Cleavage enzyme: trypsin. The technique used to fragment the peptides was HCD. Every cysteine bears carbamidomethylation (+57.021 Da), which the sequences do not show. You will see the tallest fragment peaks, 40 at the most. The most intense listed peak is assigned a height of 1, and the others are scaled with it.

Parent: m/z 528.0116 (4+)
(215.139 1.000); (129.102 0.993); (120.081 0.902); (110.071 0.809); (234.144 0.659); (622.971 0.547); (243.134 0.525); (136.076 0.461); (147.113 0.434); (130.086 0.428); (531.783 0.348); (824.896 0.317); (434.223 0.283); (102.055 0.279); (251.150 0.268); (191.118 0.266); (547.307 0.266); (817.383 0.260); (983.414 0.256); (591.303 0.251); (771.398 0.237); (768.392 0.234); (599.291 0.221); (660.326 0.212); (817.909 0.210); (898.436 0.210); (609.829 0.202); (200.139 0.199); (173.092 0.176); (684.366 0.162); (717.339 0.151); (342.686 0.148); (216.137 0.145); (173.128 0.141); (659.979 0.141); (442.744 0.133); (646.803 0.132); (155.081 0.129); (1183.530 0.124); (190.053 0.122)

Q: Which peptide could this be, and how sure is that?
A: LEAFNSRYEDLSHLAESK
Chance of being right: 99%

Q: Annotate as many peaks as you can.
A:
| m/z | ion |
|---|---|
| 102.055 | Imm-E |
| 110.071 | Imm-H |
| 120.081 | Imm-F |
| 129.102 | y1-H2O |
| 130.086 | y1-NH3 |
| 136.076 | Imm-Y |
| 147.113 | y1 |
| 173.092 | y3-H2O++ |
| 215.139 | a2 |
| 216.137 | y2-H2O |
| 234.144 | y2 |
| 243.134 | b2 |
| 251.150 | int(HL) |
| 342.686 | y6++ |
| 434.223 | y4 |
| 442.744 | y8++ |
| 547.307 | y5 |
| 599.291 | y15+++ |
| 622.971 | y16+++ |
| 684.366 | y6 |
| 771.398 | y7 |
| 824.896 | y14++ |
| 898.436 | y15++ |